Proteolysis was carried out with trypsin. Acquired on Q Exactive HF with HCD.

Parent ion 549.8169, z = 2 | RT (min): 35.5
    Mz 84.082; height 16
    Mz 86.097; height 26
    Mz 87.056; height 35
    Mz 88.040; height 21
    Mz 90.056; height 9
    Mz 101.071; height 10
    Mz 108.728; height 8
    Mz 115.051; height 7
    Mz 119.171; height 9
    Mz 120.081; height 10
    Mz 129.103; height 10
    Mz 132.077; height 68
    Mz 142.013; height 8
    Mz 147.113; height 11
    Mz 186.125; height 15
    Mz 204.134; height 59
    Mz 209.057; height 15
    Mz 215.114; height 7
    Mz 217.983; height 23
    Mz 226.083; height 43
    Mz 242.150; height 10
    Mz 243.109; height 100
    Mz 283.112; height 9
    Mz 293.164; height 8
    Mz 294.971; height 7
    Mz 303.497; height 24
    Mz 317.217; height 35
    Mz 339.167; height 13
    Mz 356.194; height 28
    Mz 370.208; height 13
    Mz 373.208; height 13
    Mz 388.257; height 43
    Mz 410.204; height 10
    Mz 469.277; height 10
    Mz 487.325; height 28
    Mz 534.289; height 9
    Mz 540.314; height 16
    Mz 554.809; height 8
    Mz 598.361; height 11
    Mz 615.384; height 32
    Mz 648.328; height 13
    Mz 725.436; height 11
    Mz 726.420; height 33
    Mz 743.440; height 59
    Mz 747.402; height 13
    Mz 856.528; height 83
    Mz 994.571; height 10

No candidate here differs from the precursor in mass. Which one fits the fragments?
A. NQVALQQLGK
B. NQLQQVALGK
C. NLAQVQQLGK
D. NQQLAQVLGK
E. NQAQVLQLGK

NQLQQVALGK, listed as B.

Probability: 99%
Fragment matches: 147.113 is y1, 204.134 is y2, 317.217 is y3, 388.257 is y4, 487.325 is y5, 615.384 is y6, 743.440 is y7, 856.528 is y8, 243.109 is b2, 356.194 is b3, 129.103 is y1-H2O, 186.125 is y2-H2O, 598.361 is y6-NH3, 726.420 is y7-NH3, 226.083 is b2-NH3, 339.167 is b3-NH3, 87.056 is a1, 215.114 is a2, 242.150 is internal QL, 370.208 is internal QLQ, 469.277 is internal LQQV, 84.082 is imm(K-NH3), 86.097 is imm(L/I), 101.071 is imm(Q)